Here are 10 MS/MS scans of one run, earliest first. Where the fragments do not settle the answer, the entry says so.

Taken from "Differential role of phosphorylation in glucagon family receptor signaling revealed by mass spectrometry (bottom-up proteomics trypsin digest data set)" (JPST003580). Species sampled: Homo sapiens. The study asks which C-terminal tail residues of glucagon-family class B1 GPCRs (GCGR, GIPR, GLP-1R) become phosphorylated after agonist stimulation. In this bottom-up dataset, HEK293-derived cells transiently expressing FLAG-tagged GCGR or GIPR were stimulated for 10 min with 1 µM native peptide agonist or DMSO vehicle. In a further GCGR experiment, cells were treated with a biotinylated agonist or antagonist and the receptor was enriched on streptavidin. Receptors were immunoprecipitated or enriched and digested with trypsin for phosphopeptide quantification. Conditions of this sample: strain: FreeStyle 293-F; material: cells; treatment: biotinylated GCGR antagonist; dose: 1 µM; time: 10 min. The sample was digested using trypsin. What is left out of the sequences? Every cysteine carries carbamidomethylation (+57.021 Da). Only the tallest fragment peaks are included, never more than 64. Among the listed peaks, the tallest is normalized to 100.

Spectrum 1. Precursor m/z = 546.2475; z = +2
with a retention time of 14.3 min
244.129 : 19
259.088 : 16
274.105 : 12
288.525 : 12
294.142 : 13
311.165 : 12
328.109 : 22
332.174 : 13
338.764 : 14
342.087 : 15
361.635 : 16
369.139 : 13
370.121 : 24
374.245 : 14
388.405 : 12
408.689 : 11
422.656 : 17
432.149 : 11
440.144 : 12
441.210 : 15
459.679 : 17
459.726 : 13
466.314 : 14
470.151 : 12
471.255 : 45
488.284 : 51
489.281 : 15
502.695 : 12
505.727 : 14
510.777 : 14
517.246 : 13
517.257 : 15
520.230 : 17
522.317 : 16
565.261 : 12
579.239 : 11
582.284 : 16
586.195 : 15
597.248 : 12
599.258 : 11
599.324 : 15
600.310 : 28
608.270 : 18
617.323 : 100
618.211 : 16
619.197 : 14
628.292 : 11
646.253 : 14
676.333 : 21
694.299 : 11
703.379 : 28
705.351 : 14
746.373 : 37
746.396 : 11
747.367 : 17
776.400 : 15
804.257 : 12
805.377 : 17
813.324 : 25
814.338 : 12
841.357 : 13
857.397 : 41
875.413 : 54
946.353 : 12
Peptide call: ESEEENLNK
Conf.: 99%
Assigned peaks:
244.129 : 19 y2-NH3
259.088 : 16 unknown
274.105 : 12 unknown
288.525 : 12 unknown
294.142 : 13 unknown
311.165 : 12 unknown
328.109 : 22 b3-H2O
332.174 : 13 unknown
338.764 : 14 unknown
342.087 : 15 unknown
361.635 : 16 unknown
369.139 : 13 unknown
370.121 : 24 unknown
374.245 : 14 y3
388.405 : 12 unknown
408.689 : 11 unknown
422.656 : 17 unknown
432.149 : 11 unknown
440.144 : 12 unknown
441.210 : 15 unknown
459.679 : 17 unknown
459.726 : 13 unknown
466.314 : 14 unknown
470.151 : 12 unknown
471.255 : 45 y4-NH3
488.284 : 51 y4
489.281 : 15 unknown
502.695 : 12 unknown
505.727 : 14 unknown
510.777 : 14 unknown
517.246 : 13 unknown
517.257 : 15 unknown
520.230 : 17 unknown
522.317 : 16 unknown
565.261 : 12 unknown
579.239 : 11 unknown
582.284 : 16 unknown
586.195 : 15 b5-H2O
597.248 : 12 unknown
599.258 : 11 unknown
599.324 : 15 y5-H2O
600.310 : 28 y5-NH3
608.270 : 18 unknown
617.323 : 100 y5
618.211 : 16 unknown
619.197 : 14 unknown
628.292 : 11 unknown
646.253 : 14 unknown
676.333 : 21 unknown
694.299 : 11 unknown
703.379 : 28 unknown
705.351 : 14 unknown
746.373 : 37 y6
746.396 : 11 unknown
747.367 : 17 unknown
776.400 : 15 unknown
804.257 : 12 unknown
805.377 : 17 unknown
813.324 : 25 b7-H2O
814.338 : 12 unknown
841.357 : 13 unknown
857.397 : 41 y7-H2O
875.413 : 54 y7
946.353 : 12 unknown

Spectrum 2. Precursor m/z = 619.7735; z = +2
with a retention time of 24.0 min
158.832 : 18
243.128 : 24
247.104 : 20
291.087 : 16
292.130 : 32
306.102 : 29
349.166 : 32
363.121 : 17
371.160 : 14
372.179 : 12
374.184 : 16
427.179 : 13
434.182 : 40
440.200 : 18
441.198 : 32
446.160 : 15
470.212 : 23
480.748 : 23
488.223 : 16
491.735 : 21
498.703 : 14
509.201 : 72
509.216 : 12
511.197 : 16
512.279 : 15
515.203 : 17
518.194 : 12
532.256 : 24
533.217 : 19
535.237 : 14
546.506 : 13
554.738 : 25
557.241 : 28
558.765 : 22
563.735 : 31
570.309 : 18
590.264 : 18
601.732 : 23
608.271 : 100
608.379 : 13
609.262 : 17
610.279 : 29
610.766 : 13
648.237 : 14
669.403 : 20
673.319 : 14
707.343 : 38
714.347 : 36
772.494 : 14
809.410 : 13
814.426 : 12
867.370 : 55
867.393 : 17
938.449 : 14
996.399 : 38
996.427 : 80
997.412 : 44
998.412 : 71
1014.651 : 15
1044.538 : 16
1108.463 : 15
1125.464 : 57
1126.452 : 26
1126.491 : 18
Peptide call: IEECVVCSDK
Conf.: 99%
Assigned peaks:
158.832 : 18 unknown
243.128 : 24 unknown
247.104 : 20 unknown
291.087 : 16 unknown
292.130 : 32 unknown
306.102 : 29 unknown
349.166 : 32 y3
363.121 : 17 unknown
371.160 : 14 unknown
372.179 : 12 b3
374.184 : 16 unknown
427.179 : 13 unknown
434.182 : 40 y7²⁺
440.200 : 18 unknown
441.198 : 32 unknown
446.160 : 15 unknown
470.212 : 23 unknown
480.748 : 23 unknown
488.223 : 16 unknown
491.735 : 21 unknown
498.703 : 14 y8²⁺
509.201 : 72 y4
509.216 : 12 unknown
511.197 : 16 unknown
512.279 : 15 unknown
515.203 : 17 unknown
518.194 : 12 internal-EECV
532.256 : 24 unknown
533.217 : 19 unknown
535.237 : 14 unknown
546.506 : 13 unknown
554.738 : 25 unknown
557.241 : 28 unknown
558.765 : 22 unknown
563.735 : 31 unknown
570.309 : 18 unknown
590.264 : 18 y5-H2O
601.732 : 23 unknown
608.271 : 100 y5
608.379 : 13 unknown
609.262 : 17 unknown
610.279 : 29 unknown
610.766 : 13 parent-H2O²⁺
648.237 : 14 unknown
669.403 : 20 unknown
673.319 : 14 unknown
707.343 : 38 y6
714.347 : 36 unknown
772.494 : 14 unknown
809.410 : 13 unknown
814.426 : 12 unknown
867.370 : 55 y7
867.393 : 17 unknown
938.449 : 14 unknown
996.399 : 38 y8
996.427 : 80 unknown
997.412 : 44 unknown
998.412 : 71 unknown
1014.651 : 15 unknown
1044.538 : 16 unknown
1108.463 : 15 unknown
1125.464 : 57 y9
1126.452 : 26 unknown
1126.491 : 18 unknown

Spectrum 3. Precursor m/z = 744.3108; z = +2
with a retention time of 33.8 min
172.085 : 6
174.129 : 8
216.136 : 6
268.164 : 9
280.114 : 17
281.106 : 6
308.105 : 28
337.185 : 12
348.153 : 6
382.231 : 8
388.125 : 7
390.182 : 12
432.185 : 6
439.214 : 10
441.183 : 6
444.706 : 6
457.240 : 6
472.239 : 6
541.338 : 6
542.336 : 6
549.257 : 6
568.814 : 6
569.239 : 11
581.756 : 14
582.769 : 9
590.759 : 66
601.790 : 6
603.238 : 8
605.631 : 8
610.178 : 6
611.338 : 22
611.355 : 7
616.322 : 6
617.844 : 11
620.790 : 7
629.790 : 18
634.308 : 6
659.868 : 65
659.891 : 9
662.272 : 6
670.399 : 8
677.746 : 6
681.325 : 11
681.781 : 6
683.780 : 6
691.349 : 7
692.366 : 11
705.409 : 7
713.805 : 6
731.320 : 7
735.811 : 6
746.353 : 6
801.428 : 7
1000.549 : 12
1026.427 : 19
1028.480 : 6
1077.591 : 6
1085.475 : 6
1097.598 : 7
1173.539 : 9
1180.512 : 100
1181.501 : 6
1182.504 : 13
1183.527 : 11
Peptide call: CFPGSEEICSSSK
Conf.: 90%
Assigned peaks:
172.085 : 6 unknown
174.129 : 8 unknown
216.136 : 6 y2-H2O
268.164 : 9 unknown
280.114 : 17 a2
281.106 : 6 unknown
308.105 : 28 b2
337.185 : 12 unknown
348.153 : 6 unknown
382.231 : 8 unknown
388.125 : 7 unknown
390.182 : 12 unknown
432.185 : 6 unknown
439.214 : 10 unknown
441.183 : 6 unknown
444.706 : 6 unknown
457.240 : 6 unknown
472.239 : 6 unknown
541.338 : 6 unknown
542.336 : 6 unknown
549.257 : 6 unknown
568.814 : 6 unknown
569.239 : 11 unknown
581.756 : 14 y11-H2O²⁺
582.769 : 9 unknown
590.759 : 66 y11²⁺
601.790 : 6 unknown
603.238 : 8 unknown
605.631 : 8 unknown
610.178 : 6 unknown
611.338 : 22 unknown
611.355 : 7 unknown
616.322 : 6 unknown
617.844 : 11 unknown
620.790 : 7 unknown
629.790 : 18 unknown
634.308 : 6 unknown
659.868 : 65 unknown
659.891 : 9 unknown
662.272 : 6 unknown
670.399 : 8 unknown
677.746 : 6 unknown
681.325 : 11 y6
681.781 : 6 unknown
683.780 : 6 unknown
691.349 : 7 unknown
692.366 : 11 unknown
705.409 : 7 unknown
713.805 : 6 unknown
731.320 : 7 unknown
735.811 : 6 unknown
746.353 : 6 unknown
801.428 : 7 unknown
1000.549 : 12 unknown
1026.427 : 19 unknown
1028.480 : 6 unknown
1077.591 : 6 unknown
1085.475 : 6 unknown
1097.598 : 7 unknown
1173.539 : 9 unknown
1180.512 : 100 y11
1181.501 : 6 unknown
1182.504 : 13 unknown
1183.527 : 11 unknown

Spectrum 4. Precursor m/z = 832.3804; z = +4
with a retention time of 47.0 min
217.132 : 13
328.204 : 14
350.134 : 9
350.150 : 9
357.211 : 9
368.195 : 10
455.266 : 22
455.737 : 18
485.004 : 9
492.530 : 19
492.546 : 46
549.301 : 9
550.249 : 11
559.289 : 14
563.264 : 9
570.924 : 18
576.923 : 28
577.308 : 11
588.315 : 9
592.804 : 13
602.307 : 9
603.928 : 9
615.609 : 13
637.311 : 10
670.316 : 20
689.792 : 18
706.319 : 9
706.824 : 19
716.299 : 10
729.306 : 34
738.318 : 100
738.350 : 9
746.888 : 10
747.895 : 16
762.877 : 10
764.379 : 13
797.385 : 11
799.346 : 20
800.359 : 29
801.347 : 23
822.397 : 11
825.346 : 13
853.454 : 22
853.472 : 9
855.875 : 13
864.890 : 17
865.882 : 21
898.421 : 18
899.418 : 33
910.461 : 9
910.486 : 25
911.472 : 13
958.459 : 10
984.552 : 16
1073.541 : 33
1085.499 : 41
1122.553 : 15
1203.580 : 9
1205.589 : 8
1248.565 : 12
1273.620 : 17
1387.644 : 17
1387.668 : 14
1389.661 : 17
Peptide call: FPPLGGGGGIGYEANPGVPPATM[Oxidation]SGSMM[Oxidation]GSDMVR
Conf.: 10%
Close rivals: FPPLGGGGGIGYEANPGVPPATM[Oxidation]SGSM[Oxidation]MGSDMVR - 10%; FPPLGGGGGIGYEANPGVPPATMSGSM[Oxidation]MGSDM[Oxidation]VR - 10%; FPPLGGGGGIGYEANPGVPPATMSGSM[Oxidation]M[Oxidation]GSDMVR - 10%
Same sequence; the site is what is uncertain.
Assigned peaks for the first candidate:
217.132 : 13 a2
328.204 : 14 unknown
350.134 : 9 unknown
350.150 : 9 unknown
357.211 : 9 unknown
368.195 : 10 unknown
455.266 : 22 b4
455.737 : 18 unknown
485.004 : 9 unknown
492.530 : 19 unknown
492.546 : 46 unknown
549.301 : 9 unknown
550.249 : 11 unknown
559.289 : 14 unknown
563.264 : 9 unknown
570.924 : 18 unknown
576.923 : 28 unknown
577.308 : 11 unknown
588.315 : 9 unknown
592.804 : 13 unknown
602.307 : 9 unknown
603.928 : 9 unknown
615.609 : 13 unknown
637.311 : 10 unknown
670.316 : 20 unknown
689.792 : 18 unknown
706.319 : 9 unknown
706.824 : 19 unknown
716.299 : 10 unknown
729.306 : 34 unknown
738.318 : 100 unknown
738.350 : 9 unknown
746.888 : 10 unknown
747.895 : 16 unknown
762.877 : 10 unknown
764.379 : 13 unknown
797.385 : 11 unknown
799.346 : 20 unknown
800.359 : 29 unknown
801.347 : 23 unknown
822.397 : 11 unknown
825.346 : 13 unknown
853.454 : 22 b10
853.472 : 9 unknown
855.875 : 13 unknown
864.890 : 17 unknown
865.882 : 21 unknown
898.421 : 18 unknown
899.418 : 33 unknown
910.461 : 9 unknown
910.486 : 25 b11
911.472 : 13 unknown
958.459 : 10 unknown
984.552 : 16 unknown
1073.541 : 33 b12
1085.499 : 41 unknown
1122.553 : 15 unknown
1203.580 : 9 unknown
1205.589 : 8 unknown
1248.565 : 12 unknown
1273.620 : 17 b14
1387.644 : 17 unknown
1387.668 : 14 b15
1389.661 : 17 unknown

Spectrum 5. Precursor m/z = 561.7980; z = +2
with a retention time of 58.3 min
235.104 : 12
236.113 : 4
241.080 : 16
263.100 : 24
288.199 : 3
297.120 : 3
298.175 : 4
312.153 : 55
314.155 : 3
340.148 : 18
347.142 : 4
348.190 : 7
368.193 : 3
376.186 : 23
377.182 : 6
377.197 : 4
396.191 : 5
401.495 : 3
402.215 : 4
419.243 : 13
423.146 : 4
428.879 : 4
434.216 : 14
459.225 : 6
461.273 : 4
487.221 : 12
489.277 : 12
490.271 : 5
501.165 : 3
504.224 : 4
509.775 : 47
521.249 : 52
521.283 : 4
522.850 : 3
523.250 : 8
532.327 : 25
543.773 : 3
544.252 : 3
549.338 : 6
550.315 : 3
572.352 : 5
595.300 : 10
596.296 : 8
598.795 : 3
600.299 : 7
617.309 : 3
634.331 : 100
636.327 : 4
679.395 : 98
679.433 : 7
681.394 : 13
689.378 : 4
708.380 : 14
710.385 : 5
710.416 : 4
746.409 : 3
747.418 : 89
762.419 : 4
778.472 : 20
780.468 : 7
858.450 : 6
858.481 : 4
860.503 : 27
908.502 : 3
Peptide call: DFIILSCVR
Conf.: 99%
Assigned peaks:
235.104 : 12 a2
236.113 : 4 unknown
241.080 : 16 unknown
263.100 : 24 b2
288.199 : 3 unknown
297.120 : 3 unknown
298.175 : 4 unknown
312.153 : 55 unknown
314.155 : 3 unknown
340.148 : 18 unknown
347.142 : 4 unknown
348.190 : 7 a3
368.193 : 3 unknown
376.186 : 23 b3
377.182 : 6 unknown
377.197 : 4 unknown
396.191 : 5 unknown
401.495 : 3 unknown
402.215 : 4 unknown
419.243 : 13 unknown
423.146 : 4 unknown
428.879 : 4 unknown
434.216 : 14 y3
459.225 : 6 unknown
461.273 : 4 a4
487.221 : 12 unknown
489.277 : 12 b4
490.271 : 5 unknown
501.165 : 3 unknown
504.224 : 4 y4-NH3
509.775 : 47 unknown
521.249 : 52 y4
521.283 : 4 unknown
522.850 : 3 unknown
523.250 : 8 unknown
532.327 : 25 unknown
543.773 : 3 unknown
544.252 : 3 unknown
549.338 : 6 unknown
550.315 : 3 unknown
572.352 : 5 unknown
595.300 : 10 unknown
596.296 : 8 unknown
598.795 : 3 unknown
600.299 : 7 unknown
617.309 : 3 y5-NH3
634.331 : 100 y5
636.327 : 4 unknown
679.395 : 98 unknown
679.433 : 7 unknown
681.394 : 13 unknown
689.378 : 4 b6
708.380 : 14 unknown
710.385 : 5 unknown
710.416 : 4 unknown
746.409 : 3 unknown
747.418 : 89 y6
762.419 : 4 unknown
778.472 : 20 unknown
780.468 : 7 unknown
858.450 : 6 unknown
858.481 : 4 unknown
860.503 : 27 y7
908.502 : 3 unknown

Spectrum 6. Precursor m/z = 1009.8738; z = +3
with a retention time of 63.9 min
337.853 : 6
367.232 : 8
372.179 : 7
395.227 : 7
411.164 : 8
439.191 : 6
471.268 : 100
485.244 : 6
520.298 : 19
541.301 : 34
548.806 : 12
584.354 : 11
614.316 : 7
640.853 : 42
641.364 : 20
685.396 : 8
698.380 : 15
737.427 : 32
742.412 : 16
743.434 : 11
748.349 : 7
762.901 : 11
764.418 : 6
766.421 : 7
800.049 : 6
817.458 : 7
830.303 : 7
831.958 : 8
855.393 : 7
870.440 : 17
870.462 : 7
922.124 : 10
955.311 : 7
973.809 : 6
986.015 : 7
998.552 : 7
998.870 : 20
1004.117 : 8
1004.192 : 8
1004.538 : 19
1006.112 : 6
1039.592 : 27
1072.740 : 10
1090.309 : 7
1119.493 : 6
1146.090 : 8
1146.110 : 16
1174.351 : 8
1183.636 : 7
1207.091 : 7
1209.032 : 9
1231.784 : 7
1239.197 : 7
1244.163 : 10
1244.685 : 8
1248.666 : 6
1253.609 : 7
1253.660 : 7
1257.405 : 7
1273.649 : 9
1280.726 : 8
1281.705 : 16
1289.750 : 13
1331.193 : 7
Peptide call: ELGIQPVPLQTITNENPSGPSLGTIPQAR
Conf.: 90%
Assigned peaks:
337.853 : 6 unknown
367.232 : 8 unknown
372.179 : 7 unknown
395.227 : 7 b4-H2O
411.164 : 8 unknown
439.191 : 6 unknown
471.268 : 100 y4
485.244 : 6 unknown
520.298 : 19 y10²⁺
541.301 : 34 b5
548.806 : 12 y11²⁺
584.354 : 11 y5
614.316 : 7 unknown
640.853 : 42 y13²⁺
641.364 : 20 unknown
685.396 : 8 y6
698.380 : 15 unknown
737.427 : 32 b7
742.412 : 16 y7
743.434 : 11 unknown
748.349 : 7 unknown
762.901 : 11 unknown
764.418 : 6 unknown
766.421 : 7 unknown
800.049 : 6 unknown
817.458 : 7 b8-NH3
830.303 : 7 unknown
831.958 : 8 unknown
855.393 : 7 unknown
870.440 : 17 unknown
870.462 : 7 unknown
922.124 : 10 unknown
955.311 : 7 unknown
973.809 : 6 unknown
986.015 : 7 unknown
998.552 : 7 unknown
998.870 : 20 unknown
1004.117 : 8 unknown
1004.192 : 8 parent-NH3³⁺
1004.538 : 19 unknown
1006.112 : 6 unknown
1039.592 : 27 y10
1072.740 : 10 unknown
1090.309 : 7 unknown
1119.493 : 6 unknown
1146.090 : 8 unknown
1146.110 : 16 y22²⁺
1174.351 : 8 unknown
1183.636 : 7 y12
1207.091 : 7 unknown
1209.032 : 9 unknown
1231.784 : 7 unknown
1239.197 : 7 unknown
1244.163 : 10 y24²⁺
1244.685 : 8 unknown
1248.666 : 6 unknown
1253.609 : 7 unknown
1253.660 : 7 unknown
1257.405 : 7 unknown
1273.649 : 9 unknown
1280.726 : 8 unknown
1281.705 : 16 unknown
1289.750 : 13 b12
1331.193 : 7 unknown

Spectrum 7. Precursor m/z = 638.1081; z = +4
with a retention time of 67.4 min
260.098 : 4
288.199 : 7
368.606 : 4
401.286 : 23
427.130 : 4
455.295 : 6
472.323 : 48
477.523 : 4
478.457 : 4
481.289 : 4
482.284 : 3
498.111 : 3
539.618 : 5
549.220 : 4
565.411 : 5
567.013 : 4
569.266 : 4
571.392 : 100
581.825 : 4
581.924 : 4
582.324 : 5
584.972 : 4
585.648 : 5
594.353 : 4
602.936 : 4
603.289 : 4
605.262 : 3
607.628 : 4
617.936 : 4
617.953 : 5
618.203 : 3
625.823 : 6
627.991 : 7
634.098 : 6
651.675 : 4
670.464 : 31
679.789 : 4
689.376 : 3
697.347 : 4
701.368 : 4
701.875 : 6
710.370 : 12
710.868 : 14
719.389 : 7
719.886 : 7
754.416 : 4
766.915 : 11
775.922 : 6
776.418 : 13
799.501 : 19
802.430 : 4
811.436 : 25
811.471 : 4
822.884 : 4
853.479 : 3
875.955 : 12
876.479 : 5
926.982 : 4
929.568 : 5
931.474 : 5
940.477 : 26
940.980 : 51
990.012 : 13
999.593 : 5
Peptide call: VRPQASLTATHSSTLAEEVVALLR
Conf.: 99%
Assigned peaks:
260.098 : 4 unknown
288.199 : 7 y2
368.606 : 4 unknown
401.286 : 23 y3
427.130 : 4 unknown
455.295 : 6 y4-NH3
472.323 : 48 y4
477.523 : 4 unknown
478.457 : 4 unknown
481.289 : 4 b4
482.284 : 3 unknown
498.111 : 3 unknown
539.618 : 5 unknown
549.220 : 4 unknown
565.411 : 5 unknown
567.013 : 4 unknown
569.266 : 4 unknown
571.392 : 100 y5
581.825 : 4 b11²⁺
581.924 : 4 unknown
582.324 : 5 b11²⁺ iso1
584.972 : 4 unknown
585.648 : 5 unknown
594.353 : 4 unknown
602.936 : 4 unknown
603.289 : 4 unknown
605.262 : 3 unknown
607.628 : 4 unknown
617.936 : 4 unknown
617.953 : 5 unknown
618.203 : 3 unknown
625.823 : 6 unknown
627.991 : 7 unknown
634.098 : 6 unknown
651.675 : 4 unknown
670.464 : 31 y6
679.789 : 4 unknown
689.376 : 3 unknown
697.347 : 4 unknown
701.368 : 4 unknown
701.875 : 6 unknown
710.370 : 12 b14-H2O²⁺
710.868 : 14 b14-NH3²⁺
719.389 : 7 unknown
719.886 : 7 unknown
754.416 : 4 y14-NH3²⁺
766.915 : 11 b15-H2O²⁺
775.922 : 6 b15²⁺
776.418 : 13 unknown
799.501 : 19 y7
802.430 : 4 b16-H2O²⁺
811.436 : 25 b16²⁺
811.471 : 4 unknown
822.884 : 4 unknown
853.479 : 3 b8
875.955 : 12 b17²⁺
876.479 : 5 unknown
926.982 : 4 unknown
929.568 : 5 unknown
931.474 : 5 b18-H2O²⁺
940.477 : 26 b18²⁺
940.980 : 51 b18²⁺ iso1
990.012 : 13 b19²⁺
999.593 : 5 y9

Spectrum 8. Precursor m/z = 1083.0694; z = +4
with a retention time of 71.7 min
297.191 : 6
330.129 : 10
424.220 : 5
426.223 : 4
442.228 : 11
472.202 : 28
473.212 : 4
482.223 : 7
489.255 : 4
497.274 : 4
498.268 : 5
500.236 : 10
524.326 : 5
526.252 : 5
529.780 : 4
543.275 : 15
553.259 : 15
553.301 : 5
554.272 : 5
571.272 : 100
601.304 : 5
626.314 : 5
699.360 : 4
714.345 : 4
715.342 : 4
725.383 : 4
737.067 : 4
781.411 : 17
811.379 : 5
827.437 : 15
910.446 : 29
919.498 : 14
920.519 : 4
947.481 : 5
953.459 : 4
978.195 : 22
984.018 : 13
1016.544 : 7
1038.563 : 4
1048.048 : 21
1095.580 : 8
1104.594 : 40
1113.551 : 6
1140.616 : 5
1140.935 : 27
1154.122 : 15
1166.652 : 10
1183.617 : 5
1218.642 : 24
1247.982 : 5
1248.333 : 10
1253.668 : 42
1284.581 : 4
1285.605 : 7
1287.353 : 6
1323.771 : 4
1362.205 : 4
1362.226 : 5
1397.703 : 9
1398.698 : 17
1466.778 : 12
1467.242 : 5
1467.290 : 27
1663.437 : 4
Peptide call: AAAEEVPIEPYNIPLSQAEVIQEGSDVTLVAWGTQVHVIR
Conf.: 90%
Assigned peaks:
297.191 : 6 unknown
330.129 : 10 internal-AEE
424.220 : 5 unknown
426.223 : 4 unknown
442.228 : 11 unknown
472.202 : 28 b5
473.212 : 4 internal-WGTQ
482.223 : 7 unknown
489.255 : 4 unknown
497.274 : 4 internal-PLSQA
498.268 : 5 unknown
500.236 : 10 unknown
524.326 : 5 y4
526.252 : 5 unknown
529.780 : 4 unknown
543.275 : 15 a6
553.259 : 15 b6-H2O
553.301 : 5 unknown
554.272 : 5 unknown
571.272 : 100 b6
601.304 : 5 unknown
626.314 : 5 internal-PLSQAE
699.360 : 4 unknown
714.345 : 4 internal-PIEPYN
715.342 : 4 unknown
725.383 : 4 unknown
737.067 : 4 unknown
781.411 : 17 b8
811.379 : 5 unknown
827.437 : 15 unknown
910.446 : 29 b9
919.498 : 14 y17²⁺
920.519 : 4 unknown
947.481 : 5 unknown
953.459 : 4 unknown
978.195 : 22 y27³⁺
984.018 : 13 y18²⁺
1016.544 : 7 unknown
1038.563 : 4 unknown
1048.048 : 21 y19²⁺
1095.580 : 8 y20-H2O²⁺
1104.594 : 40 y20²⁺
1113.551 : 6 unknown
1140.616 : 5 y31³⁺
1140.935 : 27 unknown
1154.122 : 15 y21²⁺
1166.652 : 10 y10
1183.617 : 5 y32³⁺
1218.642 : 24 y22²⁺
1247.982 : 5 unknown
1248.333 : 10 unknown
1253.668 : 42 y34³⁺
1284.581 : 4 unknown
1285.605 : 7 unknown
1287.353 : 6 unknown
1323.771 : 4 unknown
1362.205 : 4 unknown
1362.226 : 5 unknown
1397.703 : 9 b13
1398.698 : 17 unknown
1466.778 : 12 y27²⁺
1467.242 : 5 unknown
1467.290 : 27 y27²⁺ iso1
1663.437 : 4 unknown

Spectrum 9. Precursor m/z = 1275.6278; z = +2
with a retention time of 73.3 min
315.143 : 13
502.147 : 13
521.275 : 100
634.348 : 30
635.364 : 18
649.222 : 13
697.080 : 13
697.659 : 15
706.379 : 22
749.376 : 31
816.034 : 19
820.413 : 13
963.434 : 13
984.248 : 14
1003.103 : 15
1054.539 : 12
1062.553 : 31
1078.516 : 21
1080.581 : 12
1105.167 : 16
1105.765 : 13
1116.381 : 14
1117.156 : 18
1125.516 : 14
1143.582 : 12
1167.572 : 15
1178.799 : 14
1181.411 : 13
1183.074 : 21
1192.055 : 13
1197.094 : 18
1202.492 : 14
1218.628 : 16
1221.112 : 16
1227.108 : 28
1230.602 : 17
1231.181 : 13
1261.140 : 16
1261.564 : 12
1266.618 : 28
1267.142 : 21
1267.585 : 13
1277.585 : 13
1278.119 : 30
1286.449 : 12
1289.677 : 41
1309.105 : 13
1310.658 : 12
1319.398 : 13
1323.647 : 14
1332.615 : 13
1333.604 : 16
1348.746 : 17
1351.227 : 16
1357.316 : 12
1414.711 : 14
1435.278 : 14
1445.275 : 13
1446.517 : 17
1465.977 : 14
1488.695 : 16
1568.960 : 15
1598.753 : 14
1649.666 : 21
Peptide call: SACSLESNLEGLAGVLEADLPNYK
Conf.: 90%
Assigned peaks:
315.143 : 13 unknown
502.147 : 13 unknown
521.275 : 100 y4
634.348 : 30 y5
635.364 : 18 unknown
649.222 : 13 unknown
697.080 : 13 unknown
697.659 : 15 unknown
706.379 : 22 unknown
749.376 : 31 y6
816.034 : 19 unknown
820.413 : 13 y7
963.434 : 13 unknown
984.248 : 14 unknown
1003.103 : 15 unknown
1054.539 : 12 unknown
1062.553 : 31 y9
1078.516 : 21 unknown
1080.581 : 12 unknown
1105.167 : 16 unknown
1105.765 : 13 unknown
1116.381 : 14 unknown
1117.156 : 18 unknown
1125.516 : 14 unknown
1143.582 : 12 y10-H2O
1167.572 : 15 unknown
1178.799 : 14 unknown
1181.411 : 13 unknown
1183.074 : 21 unknown
1192.055 : 13 unknown
1197.094 : 18 unknown
1202.492 : 14 unknown
1218.628 : 16 y11
1221.112 : 16 unknown
1227.108 : 28 unknown
1230.602 : 17 unknown
1231.181 : 13 unknown
1261.140 : 16 unknown
1261.564 : 12 b12
1266.618 : 28 parent-H2O²⁺
1267.142 : 21 unknown
1267.585 : 13 unknown
1277.585 : 13 unknown
1278.119 : 30 unknown
1286.449 : 12 unknown
1289.677 : 41 y12
1309.105 : 13 unknown
1310.658 : 12 unknown
1319.398 : 13 unknown
1323.647 : 14 unknown
1332.615 : 13 b13
1333.604 : 16 unknown
1348.746 : 17 unknown
1351.227 : 16 unknown
1357.316 : 12 unknown
1414.711 : 14 unknown
1435.278 : 14 unknown
1445.275 : 13 unknown
1446.517 : 17 unknown
1465.977 : 14 unknown
1488.695 : 16 b15
1568.960 : 15 unknown
1598.753 : 14 unknown
1649.666 : 21 unknown

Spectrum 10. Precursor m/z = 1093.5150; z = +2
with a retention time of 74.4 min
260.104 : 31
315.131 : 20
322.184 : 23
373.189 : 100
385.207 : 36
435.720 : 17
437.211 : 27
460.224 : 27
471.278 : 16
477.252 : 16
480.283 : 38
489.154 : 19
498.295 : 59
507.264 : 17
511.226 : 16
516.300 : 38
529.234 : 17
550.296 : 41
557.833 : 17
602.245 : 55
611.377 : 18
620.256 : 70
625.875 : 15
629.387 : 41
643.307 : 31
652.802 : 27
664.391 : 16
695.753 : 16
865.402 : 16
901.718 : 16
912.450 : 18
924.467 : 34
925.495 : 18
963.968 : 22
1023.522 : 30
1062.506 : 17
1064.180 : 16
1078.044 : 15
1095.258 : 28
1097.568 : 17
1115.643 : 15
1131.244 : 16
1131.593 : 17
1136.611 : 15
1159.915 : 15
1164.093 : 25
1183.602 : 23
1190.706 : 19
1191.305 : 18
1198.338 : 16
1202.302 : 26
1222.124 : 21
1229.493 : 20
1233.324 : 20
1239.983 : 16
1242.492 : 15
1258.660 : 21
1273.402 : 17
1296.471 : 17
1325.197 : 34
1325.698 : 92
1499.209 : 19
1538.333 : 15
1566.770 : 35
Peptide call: CVLSCPSMDLVTCLLDFR
Conf.: 99%
Assigned peaks:
260.104 : 31 b2
315.131 : 20 unknown
322.184 : 23 y2
373.189 : 100 b3
385.207 : 36 unknown
435.720 : 17 unknown
437.211 : 27 y3
460.224 : 27 b4
471.278 : 16 unknown
477.252 : 16 unknown
480.283 : 38 unknown
489.154 : 19 unknown
498.295 : 59 unknown
507.264 : 17 unknown
511.226 : 16 unknown
516.300 : 38 unknown
529.234 : 17 unknown
550.296 : 41 y4
557.833 : 17 unknown
602.245 : 55 b5-H2O
611.377 : 18 unknown
620.256 : 70 b5
625.875 : 15 unknown
629.387 : 41 unknown
643.307 : 31 internal-PSMDLV
652.802 : 27 unknown
664.391 : 16 unknown
695.753 : 16 unknown
865.402 : 16 unknown
901.718 : 16 unknown
912.450 : 18 unknown
924.467 : 34 y7
925.495 : 18 unknown
963.968 : 22 y16²⁺
1023.522 : 30 y8
1062.506 : 17 unknown
1064.180 : 16 unknown
1078.044 : 15 unknown
1095.258 : 28 unknown
1097.568 : 17 unknown
1115.643 : 15 unknown
1131.244 : 16 unknown
1131.593 : 17 unknown
1136.611 : 15 y9
1159.915 : 15 unknown
1164.093 : 25 unknown
1183.602 : 23 unknown
1190.706 : 19 unknown
1191.305 : 18 unknown
1198.338 : 16 unknown
1202.302 : 26 unknown
1222.124 : 21 unknown
1229.493 : 20 unknown
1233.324 : 20 unknown
1239.983 : 16 unknown
1242.492 : 15 unknown
1258.660 : 21 unknown
1273.402 : 17 unknown
1296.471 : 17 unknown
1325.197 : 34 unknown
1325.698 : 92 unknown
1499.209 : 19 unknown
1538.333 : 15 unknown
1566.770 : 35 y13